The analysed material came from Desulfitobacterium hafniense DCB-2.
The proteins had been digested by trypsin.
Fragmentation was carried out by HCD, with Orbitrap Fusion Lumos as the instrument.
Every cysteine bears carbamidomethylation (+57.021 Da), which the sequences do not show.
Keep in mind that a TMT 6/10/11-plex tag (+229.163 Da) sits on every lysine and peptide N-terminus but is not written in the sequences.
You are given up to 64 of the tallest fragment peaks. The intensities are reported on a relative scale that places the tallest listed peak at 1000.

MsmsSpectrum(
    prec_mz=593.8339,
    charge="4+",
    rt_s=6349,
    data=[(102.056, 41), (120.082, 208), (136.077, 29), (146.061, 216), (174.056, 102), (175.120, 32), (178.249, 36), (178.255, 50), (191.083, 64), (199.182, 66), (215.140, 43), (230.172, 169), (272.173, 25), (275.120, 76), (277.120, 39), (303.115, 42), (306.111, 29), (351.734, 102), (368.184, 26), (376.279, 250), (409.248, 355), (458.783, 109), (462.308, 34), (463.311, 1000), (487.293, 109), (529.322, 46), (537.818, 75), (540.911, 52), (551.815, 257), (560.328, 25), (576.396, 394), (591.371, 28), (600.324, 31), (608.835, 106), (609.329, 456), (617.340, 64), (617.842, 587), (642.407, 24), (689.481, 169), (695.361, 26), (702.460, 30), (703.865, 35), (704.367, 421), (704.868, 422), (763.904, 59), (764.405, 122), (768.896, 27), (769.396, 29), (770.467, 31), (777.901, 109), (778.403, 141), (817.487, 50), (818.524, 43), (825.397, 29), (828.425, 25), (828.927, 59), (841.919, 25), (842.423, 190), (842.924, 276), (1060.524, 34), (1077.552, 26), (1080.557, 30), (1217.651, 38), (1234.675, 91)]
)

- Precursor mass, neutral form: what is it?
  2371.306 Da, which is the difference m/z − 1.00728 multiplied by 4.

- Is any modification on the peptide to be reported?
  Yes: oxidation to kynurenine on W8.

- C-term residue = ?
  K = lysine.

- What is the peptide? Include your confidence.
  KDDVGEDW(+3.99)FELISK
Confidence: 0.90

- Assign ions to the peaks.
  102.056: immonium E; 120.082: immonium F; 230.172: tag ion; 277.120: int(FE); 306.111: int(DW(+3.99)); 351.734: b2++; 376.279: y1; 409.248: b3++; 458.783: b4++; 463.311: y2; 487.293: b5++; 551.815: b6++; 576.396: y3; 600.324: b7-H2O++; 609.329: b7++; 689.481: y4; 695.361: b8-H2O++; 702.460: b2; 704.367: b8++; 704.868: b8++ 13C; 768.896: b9-H2O++; 769.396: b9-H2O++ 13C; 777.901: b9++; 778.403: b9++ 13C; 817.487: b3; 818.524: y5; 842.423: b10++; 842.924: b10++ 13C; 1217.651: b7

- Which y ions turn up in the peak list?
  y1, y2, y3, y4 and y5.